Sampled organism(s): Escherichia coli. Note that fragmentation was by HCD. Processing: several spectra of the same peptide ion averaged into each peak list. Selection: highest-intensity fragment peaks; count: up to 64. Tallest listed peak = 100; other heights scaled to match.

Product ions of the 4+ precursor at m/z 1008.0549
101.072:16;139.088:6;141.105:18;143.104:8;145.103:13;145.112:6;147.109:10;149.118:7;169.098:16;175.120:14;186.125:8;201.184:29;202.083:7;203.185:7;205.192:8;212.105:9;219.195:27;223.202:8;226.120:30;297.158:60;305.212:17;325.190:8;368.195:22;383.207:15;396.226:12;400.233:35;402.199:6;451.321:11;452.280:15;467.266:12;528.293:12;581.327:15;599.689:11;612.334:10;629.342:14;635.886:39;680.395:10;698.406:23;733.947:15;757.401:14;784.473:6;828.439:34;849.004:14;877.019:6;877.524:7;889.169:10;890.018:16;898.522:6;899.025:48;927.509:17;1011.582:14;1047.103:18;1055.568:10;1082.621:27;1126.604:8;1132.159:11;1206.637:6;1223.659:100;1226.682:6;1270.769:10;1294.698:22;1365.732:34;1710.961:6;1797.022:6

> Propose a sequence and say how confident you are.
1. [iTRAQ8plex]-FEVGTK[iTRAQ8plex]PVTQTPQAAVTSNVAAPAQVAQTQPQR, 0.99

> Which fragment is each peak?
175.120 y1 +R
400.233 y3 +PQ
528.293 y4 +Q
629.342 y5 +T
757.401 y6 +Q
828.439 y7 +A
927.509 y8 +V
1055.568 y9 +Q
1126.604 y10 +A
1223.659 y11 +P
612.334 y11²⁺
1294.698 y12 +A
1365.732 y13 +A
452.280 b1 +[iTRAQ8plex]-F
581.327 b2 +E
680.395 b3 +V
1270.769 b6 +GTK[iTRAQ8plex]
635.886 b6²⁺
733.947 b8²⁺ +PV
784.473 b9²⁺ +T
899.025 b11²⁺ +QT
1011.582 b13²⁺ +PQ
1047.103 b14²⁺ +A
1082.621 b15²⁺ +A
1132.159 b16²⁺ +V
383.207 y3-NH3
1206.637 y11-NH3
890.018 b11-H2O²⁺
141.105 int(AP-CO)
169.098 int(AP)
202.083 int(SN)
226.120 int(PQ)
297.158 int(PQA)
368.195 int(PQAA)
396.226 int(PAQV)
402.199 int(VTSN)
467.266 int(PQAAV)
101.072 Q immonium
305.212 whole tag

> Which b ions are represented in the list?
b1, b2, b3, b6, b8, b9, b11, b13, b14, b15 and b16.